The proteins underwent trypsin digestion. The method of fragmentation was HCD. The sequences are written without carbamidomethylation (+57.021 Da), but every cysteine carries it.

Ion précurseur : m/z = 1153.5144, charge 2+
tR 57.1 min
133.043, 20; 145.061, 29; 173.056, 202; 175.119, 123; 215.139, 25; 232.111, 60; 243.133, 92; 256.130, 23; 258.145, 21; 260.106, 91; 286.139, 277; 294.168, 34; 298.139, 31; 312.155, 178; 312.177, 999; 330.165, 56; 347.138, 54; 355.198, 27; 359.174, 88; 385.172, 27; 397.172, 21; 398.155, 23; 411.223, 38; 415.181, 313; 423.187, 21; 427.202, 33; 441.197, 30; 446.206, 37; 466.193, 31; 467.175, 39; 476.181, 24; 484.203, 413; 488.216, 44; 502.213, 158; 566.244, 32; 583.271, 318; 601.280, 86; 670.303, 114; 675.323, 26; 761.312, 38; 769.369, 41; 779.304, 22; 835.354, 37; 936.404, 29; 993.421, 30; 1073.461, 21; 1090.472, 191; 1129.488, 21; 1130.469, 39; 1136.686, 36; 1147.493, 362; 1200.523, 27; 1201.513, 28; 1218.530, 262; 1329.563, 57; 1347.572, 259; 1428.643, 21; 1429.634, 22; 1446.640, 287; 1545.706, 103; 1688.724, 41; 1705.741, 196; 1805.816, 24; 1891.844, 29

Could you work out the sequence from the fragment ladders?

In neutral form, the 2+ precursor at m/z 1153.5144 has a mass of 2305.014 Da.

y ladder as read from the C-terminus, with water plus a proton (19.018) as the base:
y1 175.119: +156.101 = R
y2 312.177: +137.058 = H
y3 427.202: +115.025 = D
y5 675.323: +248.121 = a gap, perhaps F + T
y6 835.354: +160.031 = C(+57.02)
y7 936.404: +101.050 = T
y8 993.421: +57.017 = G
y9 1090.472: +97.051 = P
y10 1147.493: +57.021 = G
y11 1218.530: +71.037 = A
y12 1347.572: +129.042 = E
y13 1446.640: +99.068 = V
y14 1545.706: +99.066 = V
y15 1705.741: +160.035 = C(+57.02)
y17 1891.844: +186.103 = a gap, perhaps S + V
MH+ minus the last y ion: 414.18 = a gap, left open

Series: b; read from: N-terminus; start: a proton (1.007):
b ion 173.056: +172.049 = a gap, perhaps D + G
b ion 286.139: +113.083 = L/I
b ion 415.181: +129.042 = E
b ion 502.213: +87.032 = S
b ion 601.280: +99.067 = V
b ion 761.312: +160.032 = C(+57.02)

That gives [172.049 Da]LESVCVVEAGPGTC[248.121 Da]DHR; these steps do not settle the rest. L is written for L/I.

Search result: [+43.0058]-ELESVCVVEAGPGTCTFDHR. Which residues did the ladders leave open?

172.049 = [+43.0058]-E (calculated 172.048)
248.121 = TF (calculated 248.116)
Total: 2305.010 Da calculated, 2305.014 Da from the precursor.

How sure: 99%
Fragment matches: 133.043 -> C(cam) immonium; 145.061 -> a1+; 173.056 -> b1+; 175.119 -> y1+; 215.139 -> int(LE-CO); 232.111 -> int(VC-CO); 243.133 -> int(LE); 256.130 -> int(PGT); 258.145 -> a2+; 260.106 -> int(VC); 286.139 -> b2+; 294.168 -> y2-H2O+; 312.155 -> int(LES-H2O); 312.177 -> y2+; 330.165 -> int(LES); 347.138 -> int(SVC); 359.174 -> int(VCV); 397.172 -> b3-H2O+; 415.181 -> b3+; 427.202 -> y3+; 446.206 -> int(SVCV); 476.181 -> int(ESVC); 484.203 -> b4-H2O+; 488.216 -> int(CVVE); 502.213 -> b4+; 583.271 -> b5-H2O+; 601.280 -> b5+; 675.323 -> y5+; 761.312 -> b6+; 835.354 -> y6+; 936.404 -> y7+; 993.421 -> y8+; 1090.472 -> y9+; 1129.488 -> y10-H2O+; 1130.469 -> y10-NH3+; 1147.493 -> y10+; 1200.523 -> y11-H2O+; 1201.513 -> y11-NH3+; 1218.530 -> y11+; 1329.563 -> y12-H2O+; 1347.572 -> y12+; 1428.643 -> y13-H2O+; 1429.634 -> y13-H2O+ isotope; 1446.640 -> y13+; 1545.706 -> y14+; 1688.724 -> y15-NH3+; 1705.741 -> y15+; 1891.844 -> y17+